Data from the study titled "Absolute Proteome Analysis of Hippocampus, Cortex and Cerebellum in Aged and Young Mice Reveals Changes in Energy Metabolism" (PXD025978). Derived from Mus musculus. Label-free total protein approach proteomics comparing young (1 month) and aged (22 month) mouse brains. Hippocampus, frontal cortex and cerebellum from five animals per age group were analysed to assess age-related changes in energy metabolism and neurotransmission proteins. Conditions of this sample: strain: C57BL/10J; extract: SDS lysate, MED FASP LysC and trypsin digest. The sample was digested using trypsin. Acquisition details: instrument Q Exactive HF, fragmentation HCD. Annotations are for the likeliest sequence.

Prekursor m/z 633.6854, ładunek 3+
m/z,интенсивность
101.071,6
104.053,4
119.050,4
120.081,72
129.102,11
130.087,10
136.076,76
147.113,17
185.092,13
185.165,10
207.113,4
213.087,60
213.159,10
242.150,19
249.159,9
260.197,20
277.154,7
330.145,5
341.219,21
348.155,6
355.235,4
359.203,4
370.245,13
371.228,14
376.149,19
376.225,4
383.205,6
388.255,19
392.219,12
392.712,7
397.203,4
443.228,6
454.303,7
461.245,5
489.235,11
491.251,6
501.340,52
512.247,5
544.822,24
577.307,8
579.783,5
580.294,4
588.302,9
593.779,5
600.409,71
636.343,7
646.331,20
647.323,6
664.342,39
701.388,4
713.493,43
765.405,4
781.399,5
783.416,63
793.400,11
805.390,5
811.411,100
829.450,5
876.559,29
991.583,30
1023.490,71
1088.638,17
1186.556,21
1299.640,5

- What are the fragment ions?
  811.41 is b7; 136.08 is imm. Y; 120.08 is imm. F; 600.41 is y5; 1023.49 is b9; 783.42 is a7; 213.09 is internal-PD; 501.34 is y4; 713.49 is y6; 664.34 is b6; 991.58 is y8; 876.56 is y7; 544.82 is y9++; 1186.56 is b10; 341.22 is internal-VIQ; 260.20 is y2; 646.33 is b6-H2O; 376.15 is internal-PDY; 388.26 is y3; 242.15 is internal-IQ; 147.11 is y1; 1088.64 is y9; 371.23 is y3-NH3; 185.09 is b2-H2O; 370.25 is y3-H2O; 129.10 is y1-H2O; 793.40 is b7-H2O; 489.24 is internal-PDYL; 130.09 is y1-NH3; 185.17 is internal-LV-CO; 213.16 is internal-LV; 588.30 is internal-PDYLV; 249.16 is internal-YL-CO; 577.31 is b5; 277.15 is internal-YL; 454.30 is internal-LVIQ; 636.34 is a6; 101.07 is imm. Q; 491.25 is internal-DYLV; 512.25 is b9++; 1299.64 is b11; 593.78 is b10++; 359.20 is b3; 355.24 is internal-IQI; 397.20 is b7-H2O++; 701.39 is internal-PDYLVI; 376.23 is internal-YLV

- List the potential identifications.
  {"TTRFASFPDYLVIQIK": "confident, 99%"}

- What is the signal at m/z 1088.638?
  Peak m/z 1088.638 -> y9: the last 9 residues (PDYLVIQIK), charge 1+.

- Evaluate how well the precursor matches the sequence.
  Calculated m/z: 633.6840; error: +2.2 ppm.

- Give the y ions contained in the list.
  y1, y2, y3, y4, y5, y6, y7, y8 and y9.

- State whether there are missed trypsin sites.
  It contains 1, located after R3.